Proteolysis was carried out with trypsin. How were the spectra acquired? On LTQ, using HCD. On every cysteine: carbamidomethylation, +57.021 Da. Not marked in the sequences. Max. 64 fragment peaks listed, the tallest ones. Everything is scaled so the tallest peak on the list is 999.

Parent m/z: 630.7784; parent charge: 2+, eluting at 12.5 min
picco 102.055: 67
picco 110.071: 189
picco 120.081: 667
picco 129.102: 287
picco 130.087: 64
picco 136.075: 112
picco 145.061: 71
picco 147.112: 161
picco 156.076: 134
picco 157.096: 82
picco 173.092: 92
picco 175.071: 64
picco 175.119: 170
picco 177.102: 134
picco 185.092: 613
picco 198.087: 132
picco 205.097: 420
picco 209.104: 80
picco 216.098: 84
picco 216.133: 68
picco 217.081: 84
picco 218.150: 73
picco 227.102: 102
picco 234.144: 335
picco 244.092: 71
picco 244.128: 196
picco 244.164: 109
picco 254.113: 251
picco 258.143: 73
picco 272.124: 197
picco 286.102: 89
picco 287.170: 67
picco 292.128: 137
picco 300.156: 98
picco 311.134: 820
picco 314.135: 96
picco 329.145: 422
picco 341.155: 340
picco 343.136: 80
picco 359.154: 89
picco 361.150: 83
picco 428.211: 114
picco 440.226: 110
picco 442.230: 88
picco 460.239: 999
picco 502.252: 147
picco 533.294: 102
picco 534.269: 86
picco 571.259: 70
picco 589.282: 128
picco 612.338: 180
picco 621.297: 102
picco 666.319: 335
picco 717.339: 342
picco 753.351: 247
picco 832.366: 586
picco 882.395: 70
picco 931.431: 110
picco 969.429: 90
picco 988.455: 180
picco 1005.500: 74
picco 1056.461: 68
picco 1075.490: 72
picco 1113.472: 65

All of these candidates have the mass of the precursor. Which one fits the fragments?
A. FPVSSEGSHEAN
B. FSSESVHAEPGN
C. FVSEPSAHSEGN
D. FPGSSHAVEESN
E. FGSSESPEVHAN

E, namely FGSSESPEVHAN.

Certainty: 99%
Ion assignments: immonium E = 102.055; immonium H = 110.071; immonium F = 120.081; a2 = 177.102; b2 = 205.097; b3 = 292.128; internal-ESP = 314.135; y3 = 341.155; b4-H2O = 361.150; y4 = 440.226; internal-PEVHA = 534.269; y6 = 666.319; y7 = 753.351; y8 = 882.395; y9 = 969.429; y10 = 1056.461; y11 = 1113.472